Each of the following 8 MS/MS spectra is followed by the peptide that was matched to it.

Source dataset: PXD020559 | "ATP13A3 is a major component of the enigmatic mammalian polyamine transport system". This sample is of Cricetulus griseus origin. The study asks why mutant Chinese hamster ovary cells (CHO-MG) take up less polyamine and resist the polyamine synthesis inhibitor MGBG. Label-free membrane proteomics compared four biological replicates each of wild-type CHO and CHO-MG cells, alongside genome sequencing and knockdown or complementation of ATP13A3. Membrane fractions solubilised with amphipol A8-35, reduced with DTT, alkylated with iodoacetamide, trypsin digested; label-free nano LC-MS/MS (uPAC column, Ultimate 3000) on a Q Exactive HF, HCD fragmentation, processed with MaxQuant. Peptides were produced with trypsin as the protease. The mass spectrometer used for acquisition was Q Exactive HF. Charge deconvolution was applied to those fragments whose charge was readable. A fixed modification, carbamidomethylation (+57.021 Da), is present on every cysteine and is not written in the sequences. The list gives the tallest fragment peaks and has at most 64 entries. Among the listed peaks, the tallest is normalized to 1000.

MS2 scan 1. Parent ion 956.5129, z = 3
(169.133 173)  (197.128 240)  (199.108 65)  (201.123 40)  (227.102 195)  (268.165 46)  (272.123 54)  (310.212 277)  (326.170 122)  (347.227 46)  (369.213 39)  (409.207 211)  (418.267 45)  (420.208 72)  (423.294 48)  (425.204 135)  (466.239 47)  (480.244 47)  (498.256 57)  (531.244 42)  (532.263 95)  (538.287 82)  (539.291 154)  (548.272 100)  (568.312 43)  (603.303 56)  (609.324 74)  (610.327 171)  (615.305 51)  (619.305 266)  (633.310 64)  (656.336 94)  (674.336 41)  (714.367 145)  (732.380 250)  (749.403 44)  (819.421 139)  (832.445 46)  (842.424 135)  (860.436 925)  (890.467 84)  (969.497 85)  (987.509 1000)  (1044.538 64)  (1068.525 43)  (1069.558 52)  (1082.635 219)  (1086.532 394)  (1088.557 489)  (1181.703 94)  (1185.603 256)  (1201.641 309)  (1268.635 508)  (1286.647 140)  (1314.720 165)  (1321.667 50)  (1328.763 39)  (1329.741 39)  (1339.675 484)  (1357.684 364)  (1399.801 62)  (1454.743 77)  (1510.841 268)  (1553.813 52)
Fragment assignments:
m/z 420.208: y4
m/z 548.272: y5
m/z 619.305: y6
m/z 819.421: y8
m/z 987.509: y10
m/z 1088.557: y11
m/z 1201.641: y12
m/z 1314.720: y13
m/z 1510.841: y15
m/z 532.263: b5
m/z 633.310: b6
m/z 732.380: b7
m/z 860.436: b8
m/z 1086.532: b10
m/z 1185.603: b11
m/z 1286.647: b12
m/z 1357.684: b13
m/z 1454.743: b14
m/z 1553.813: b15
m/z 531.244: y5-NH3
m/z 969.497: y10-H2O
m/z 615.305: b6-H2O
m/z 714.367: b7-H2O
m/z 842.424: b8-H2O
m/z 1068.525: b10-H2O
m/z 1268.635: b12-H2O
m/z 1339.675: b13-H2O
m/z 832.445: a8
m/z 169.133: PV-CO internal
m/z 197.128: PV internal
m/z 199.108: TP internal
m/z 201.123: TV internal
m/z 227.102: PE internal
m/z 268.165: APV internal
m/z 310.212: PVL internal
m/z 326.170: PEV internal
m/z 369.213: VTAP internal
m/z 423.294: PVLI internal
m/z 466.239: HTVQ internal
m/z 498.256: PEVTA internal
m/z 568.312: PASIAQ internal
Candidate peptides:
#1 SVAHHTVQPEVTAPVLITPASIAQSGEK (99%)
Modified residues: none | Mass error: -0.7 ppm | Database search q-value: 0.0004

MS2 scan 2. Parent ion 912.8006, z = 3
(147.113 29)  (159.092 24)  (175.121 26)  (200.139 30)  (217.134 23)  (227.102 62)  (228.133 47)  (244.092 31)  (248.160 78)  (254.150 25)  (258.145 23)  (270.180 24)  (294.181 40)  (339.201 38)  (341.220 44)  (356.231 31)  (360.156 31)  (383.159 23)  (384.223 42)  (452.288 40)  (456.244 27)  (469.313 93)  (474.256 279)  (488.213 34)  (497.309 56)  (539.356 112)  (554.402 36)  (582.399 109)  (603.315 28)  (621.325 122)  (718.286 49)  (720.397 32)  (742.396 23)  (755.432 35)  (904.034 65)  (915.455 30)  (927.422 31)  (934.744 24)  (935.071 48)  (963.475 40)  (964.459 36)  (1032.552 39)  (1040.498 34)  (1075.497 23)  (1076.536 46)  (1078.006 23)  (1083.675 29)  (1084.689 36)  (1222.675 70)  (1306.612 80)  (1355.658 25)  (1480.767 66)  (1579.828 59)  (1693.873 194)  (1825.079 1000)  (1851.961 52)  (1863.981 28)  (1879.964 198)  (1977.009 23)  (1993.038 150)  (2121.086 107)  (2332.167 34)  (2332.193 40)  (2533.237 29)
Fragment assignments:
m/z 147.113: y1
m/z 248.160: y2
m/z 474.256: y4
m/z 621.325: y5
m/z 720.397: y6
m/z 963.475: y8
m/z 1306.612: y11
m/z 1078.006: y18++
m/z 356.231: b3
m/z 469.313: b4
m/z 582.399: b5
m/z 456.244: y4-H2O
m/z 603.315: y5-H2O
m/z 339.201: b3-NH3
m/z 452.288: b4-NH3
m/z 554.402: a5
m/z 341.220: NII internal
m/z 360.156: PFD internal
m/z 488.213: PFDQ internal
Candidate peptides:
#1 IKNIIPFDQM[Oxidation]TIDDLNEVFPETK (90%)
Modified residues: oxidation on M10 | Mass error: +2.6 ppm | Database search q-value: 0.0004 | Organism: Cricetulus griseus

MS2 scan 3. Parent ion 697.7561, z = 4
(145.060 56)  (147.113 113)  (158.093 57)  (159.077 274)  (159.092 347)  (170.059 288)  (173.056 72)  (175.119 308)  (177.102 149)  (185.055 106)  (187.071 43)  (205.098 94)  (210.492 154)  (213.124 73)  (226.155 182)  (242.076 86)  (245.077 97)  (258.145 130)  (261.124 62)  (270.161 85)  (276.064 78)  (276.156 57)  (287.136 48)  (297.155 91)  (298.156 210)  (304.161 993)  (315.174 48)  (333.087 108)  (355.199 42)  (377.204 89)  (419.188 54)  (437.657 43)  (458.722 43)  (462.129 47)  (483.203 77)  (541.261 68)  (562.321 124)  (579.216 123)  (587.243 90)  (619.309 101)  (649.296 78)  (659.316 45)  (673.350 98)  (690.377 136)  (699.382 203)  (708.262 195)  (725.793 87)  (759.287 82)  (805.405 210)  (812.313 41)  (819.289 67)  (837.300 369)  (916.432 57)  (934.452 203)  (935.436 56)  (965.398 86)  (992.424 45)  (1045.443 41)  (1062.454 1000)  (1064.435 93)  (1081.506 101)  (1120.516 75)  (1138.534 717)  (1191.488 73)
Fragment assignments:
m/z 175.119: y1
m/z 304.161: y2
m/z 419.188: y3
m/z 579.216: y4
m/z 708.262: y5
m/z 837.300: y6
m/z 965.398: y7
m/z 483.203: y7++
m/z 1062.454: y8
m/z 1191.488: y9
m/z 725.793: y12++
m/z 158.093: b2++
m/z 287.136: y2-NH3
m/z 819.289: y6-H2O
m/z 587.243: y9-H2O++
m/z 298.156: b2-NH3
m/z 759.287: b6-NH3
m/z 437.657: b7-NH3++
m/z 145.060: GS internal
m/z 159.077: GE-CO internal
m/z 173.056: DG internal
m/z 187.071: GE internal
m/z 226.155: PK internal
m/z 245.077: ED internal
m/z 258.145: KE internal
m/z 276.064: CD internal
m/z 333.087: CDG internal
m/z 355.199: EPK internal
m/z 462.129: CDGE internal
m/z 159.092: Imm-W
Candidate peptides:
#1 WKCDGEDDCGDGSDEPKEECDER (99%)
Modified residues: only the fixed ones | Mass error: -0.5 ppm | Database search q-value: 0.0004

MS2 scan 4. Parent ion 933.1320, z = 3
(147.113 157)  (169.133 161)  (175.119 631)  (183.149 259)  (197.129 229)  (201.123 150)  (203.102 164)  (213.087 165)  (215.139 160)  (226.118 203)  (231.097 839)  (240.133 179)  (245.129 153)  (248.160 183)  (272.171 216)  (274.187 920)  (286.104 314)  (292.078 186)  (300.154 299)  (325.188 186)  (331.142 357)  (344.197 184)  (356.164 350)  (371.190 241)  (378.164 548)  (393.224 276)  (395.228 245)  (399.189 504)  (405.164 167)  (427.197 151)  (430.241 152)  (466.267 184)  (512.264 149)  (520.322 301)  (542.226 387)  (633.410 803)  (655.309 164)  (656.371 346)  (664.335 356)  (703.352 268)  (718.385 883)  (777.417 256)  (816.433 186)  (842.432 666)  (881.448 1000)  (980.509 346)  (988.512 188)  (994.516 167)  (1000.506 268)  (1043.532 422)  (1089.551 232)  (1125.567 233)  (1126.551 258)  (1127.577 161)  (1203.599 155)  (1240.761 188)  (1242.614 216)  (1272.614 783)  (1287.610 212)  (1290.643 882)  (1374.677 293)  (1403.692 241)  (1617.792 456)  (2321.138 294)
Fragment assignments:
m/z 175.119: y1
m/z 272.171: y2
m/z 430.241: y4
m/z 664.335: y6
m/z 777.417: y7
m/z 1617.792: y15
m/z 356.164: b3
m/z 427.197: b4
m/z 542.226: b5
m/z 655.309: b6
m/z 1043.532: b9
Candidate peptides:
#1 [Gln->pyro-Glu]-QMLADLIQFHPGDSLEEILSFSAPR (90%)
Modified residues: cyclisation to pyroglutamate on the N-terminus | Mass error: -1.8 ppm | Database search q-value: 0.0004 | Organism: Cricetulus griseus

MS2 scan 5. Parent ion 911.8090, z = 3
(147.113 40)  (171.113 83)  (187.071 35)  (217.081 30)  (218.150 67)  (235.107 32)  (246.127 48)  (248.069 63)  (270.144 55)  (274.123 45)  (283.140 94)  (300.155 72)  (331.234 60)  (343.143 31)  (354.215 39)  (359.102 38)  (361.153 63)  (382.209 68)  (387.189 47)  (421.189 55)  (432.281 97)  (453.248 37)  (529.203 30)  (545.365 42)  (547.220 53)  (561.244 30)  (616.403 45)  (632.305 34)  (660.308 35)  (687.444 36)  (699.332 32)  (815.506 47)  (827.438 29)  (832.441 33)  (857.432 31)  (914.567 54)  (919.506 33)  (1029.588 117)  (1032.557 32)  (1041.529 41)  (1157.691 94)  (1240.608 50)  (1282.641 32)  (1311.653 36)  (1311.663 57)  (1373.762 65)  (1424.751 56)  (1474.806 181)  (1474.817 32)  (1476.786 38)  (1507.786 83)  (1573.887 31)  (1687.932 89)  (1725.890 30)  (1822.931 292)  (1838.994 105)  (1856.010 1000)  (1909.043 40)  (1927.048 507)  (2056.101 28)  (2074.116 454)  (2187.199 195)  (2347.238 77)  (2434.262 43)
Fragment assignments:
m/z 147.113: y1
m/z 218.150: y2
m/z 331.234: y3
m/z 432.281: y4
m/z 545.365: y5
m/z 616.403: y6
m/z 687.444: y7
m/z 914.567: y9
m/z 1029.588: y10
m/z 1157.691: y11
m/z 1373.762: y13
m/z 1474.806: y14
m/z 1573.887: y15
m/z 1687.932: y16
m/z 1856.010: y18
m/z 1927.048: y19
m/z 2074.116: y20
m/z 2187.199: y21
m/z 2347.238: y22
m/z 2434.262: y23
m/z 171.113: b2
m/z 300.155: b3
m/z 387.189: b4
m/z 547.220: b5
m/z 660.308: b6
m/z 1838.994: y18-NH3
m/z 919.506: y18-H2O++
m/z 1909.043: y19-H2O
m/z 2056.101: y20-H2O
m/z 529.203: b5-H2O
m/z 632.305: a6
m/z 187.071: GE internal
m/z 217.081: ES internal
m/z 246.127: CL-CO internal
m/z 248.069: SC internal
m/z 274.123: CL internal
m/z 283.140: PAN internal
m/z 343.143: SCL-H2O internal
m/z 361.153: SCL internal
m/z 382.209: PANV internal
m/z 421.189: CLF internal
Candidate peptides:
#1 LGESCLFAPANVTSEKDVQAALTLAK (99%)
Modified residues: only the fixed ones | Mass error: -0.1 ppm | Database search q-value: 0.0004 | Organism: Cricetulus griseus

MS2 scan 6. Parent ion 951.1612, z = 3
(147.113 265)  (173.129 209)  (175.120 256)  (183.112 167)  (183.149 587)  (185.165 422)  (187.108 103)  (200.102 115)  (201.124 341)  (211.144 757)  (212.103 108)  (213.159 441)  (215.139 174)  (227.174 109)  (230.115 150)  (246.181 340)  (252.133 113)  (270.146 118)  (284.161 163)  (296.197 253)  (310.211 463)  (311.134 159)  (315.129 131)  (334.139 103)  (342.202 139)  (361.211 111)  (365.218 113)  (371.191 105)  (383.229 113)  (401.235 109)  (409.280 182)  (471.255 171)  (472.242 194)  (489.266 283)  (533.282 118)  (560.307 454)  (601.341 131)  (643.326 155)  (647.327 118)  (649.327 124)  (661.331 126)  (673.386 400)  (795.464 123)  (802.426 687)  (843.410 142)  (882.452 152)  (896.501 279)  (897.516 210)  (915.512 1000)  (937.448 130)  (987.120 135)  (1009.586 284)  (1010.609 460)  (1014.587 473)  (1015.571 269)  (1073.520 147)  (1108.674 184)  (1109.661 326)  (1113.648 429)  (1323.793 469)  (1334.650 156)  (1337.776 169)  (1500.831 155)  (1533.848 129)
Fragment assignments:
m/z 147.113: y1
m/z 246.181: y2
m/z 361.211: y3
m/z 489.266: y4
m/z 560.307: y5
m/z 673.386: y6
m/z 802.426: y7
m/z 915.512: y8
m/z 1014.587: y9
m/z 1113.648: y10
m/z 1323.793: y12
m/z 201.124: b2
m/z 401.235: b4
m/z 471.255: y4-H2O
m/z 472.242: y4-NH3
m/z 897.516: y8-H2O
m/z 183.112: b2-H2O
m/z 296.197: b3-H2O
m/z 383.229: b4-H2O
m/z 173.129: a2
m/z 183.149: PL-CO internal
m/z 185.165: LV-CO internal
m/z 200.102: AQ internal
m/z 211.144: PL internal
m/z 213.159: LV internal
m/z 215.139: TL internal
m/z 310.211: PLV internal
m/z 315.129: AQD internal
m/z 342.202: VIE internal
m/z 409.280: PLVV internal
Candidate peptides:
#1 VTLSSLDTCESSFTPLVVIELAQDVK (99%)
Modified residues: only the fixed ones | Mass error: +1.6 ppm | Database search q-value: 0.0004

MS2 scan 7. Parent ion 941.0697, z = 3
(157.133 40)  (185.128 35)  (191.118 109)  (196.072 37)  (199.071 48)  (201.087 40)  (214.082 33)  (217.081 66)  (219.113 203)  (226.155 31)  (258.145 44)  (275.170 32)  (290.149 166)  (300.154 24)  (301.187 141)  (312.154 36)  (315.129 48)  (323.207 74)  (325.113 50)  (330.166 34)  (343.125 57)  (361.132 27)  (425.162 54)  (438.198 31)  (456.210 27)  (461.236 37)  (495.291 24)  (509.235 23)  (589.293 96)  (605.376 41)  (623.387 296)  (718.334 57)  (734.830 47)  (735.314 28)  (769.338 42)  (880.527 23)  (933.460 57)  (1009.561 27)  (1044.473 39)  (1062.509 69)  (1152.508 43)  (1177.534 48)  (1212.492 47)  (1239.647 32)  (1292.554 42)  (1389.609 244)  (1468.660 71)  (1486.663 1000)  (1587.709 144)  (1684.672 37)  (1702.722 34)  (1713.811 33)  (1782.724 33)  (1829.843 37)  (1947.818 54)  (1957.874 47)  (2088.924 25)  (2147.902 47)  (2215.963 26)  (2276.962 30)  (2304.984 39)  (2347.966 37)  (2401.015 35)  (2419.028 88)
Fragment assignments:
m/z 275.170: y2
m/z 461.236: y4
m/z 589.293: y6
m/z 718.334: y7
m/z 933.460: y9
m/z 1062.509: y10
m/z 1177.534: y11
m/z 1292.554: y12
m/z 1389.609: y13
m/z 1486.663: y14
m/z 1587.709: y15
m/z 1702.722: y16
m/z 1947.818: y18
m/z 2147.902: y20
m/z 2276.962: y21
m/z 2347.966: y22
m/z 361.132: b4
m/z 258.145: y2-NH3
m/z 1468.660: y14-H2O
m/z 734.830: y14-H2O++
m/z 735.314: y14-NH3++
m/z 214.082: b3-H2O
m/z 343.125: b4-H2O
m/z 456.210: b5-H2O
m/z 157.133: LA-CO internal
m/z 185.128: LA internal
m/z 199.071: SE-H2O internal
m/z 201.087: AE internal
m/z 217.081: SE internal
m/z 312.154: SEL-H2O internal
m/z 315.129: AEN internal
m/z 330.166: SEL internal
m/z 425.162: PPDD internal
Candidate peptides:
#1 GSSELAEAENMDTPPDDESKEGAGEQK (99%)
Modified residues: none | Mass error: -0.2 ppm | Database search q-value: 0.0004

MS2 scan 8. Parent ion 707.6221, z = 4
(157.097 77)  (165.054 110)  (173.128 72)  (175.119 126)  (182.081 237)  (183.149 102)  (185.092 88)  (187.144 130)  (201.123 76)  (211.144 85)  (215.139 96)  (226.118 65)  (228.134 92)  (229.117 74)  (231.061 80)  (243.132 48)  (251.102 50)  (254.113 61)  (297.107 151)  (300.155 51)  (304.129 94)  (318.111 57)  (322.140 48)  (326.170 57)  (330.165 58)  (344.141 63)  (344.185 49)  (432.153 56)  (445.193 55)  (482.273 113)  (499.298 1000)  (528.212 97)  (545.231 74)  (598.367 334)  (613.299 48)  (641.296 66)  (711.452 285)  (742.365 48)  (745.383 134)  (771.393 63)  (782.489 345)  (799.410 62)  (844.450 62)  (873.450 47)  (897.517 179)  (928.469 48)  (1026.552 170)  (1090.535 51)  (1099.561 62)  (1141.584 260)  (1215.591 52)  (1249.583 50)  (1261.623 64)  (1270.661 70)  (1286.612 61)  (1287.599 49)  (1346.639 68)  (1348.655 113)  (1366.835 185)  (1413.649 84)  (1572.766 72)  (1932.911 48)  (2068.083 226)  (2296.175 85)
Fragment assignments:
m/z 175.119: y1
m/z 499.298: y4
m/z 598.367: y5
m/z 711.452: y6
m/z 782.489: y7
m/z 897.517: y8
m/z 1026.552: y9
m/z 1141.584: y10
m/z 2068.083: y18
m/z 2296.175: y20
m/z 211.144: b2
m/z 482.273: y4-NH3
m/z 771.393: b14-NH3++
m/z 183.149: a2
m/z 157.097: PS-CO internal
m/z 185.092: PS internal
m/z 201.123: VE-CO internal
m/z 226.118: PQ internal
m/z 228.134: QV internal
m/z 229.117: VE internal
m/z 300.155: DAL internal
m/z 304.129: SSF-H2O internal
m/z 322.140: SSF internal
m/z 326.170: VEP internal
Candidate peptides:
#1 LPSSFVEPVRSEMVKDEDALVPQVR (90%)
Modified residues: none | Mass error: +0.3 ppm | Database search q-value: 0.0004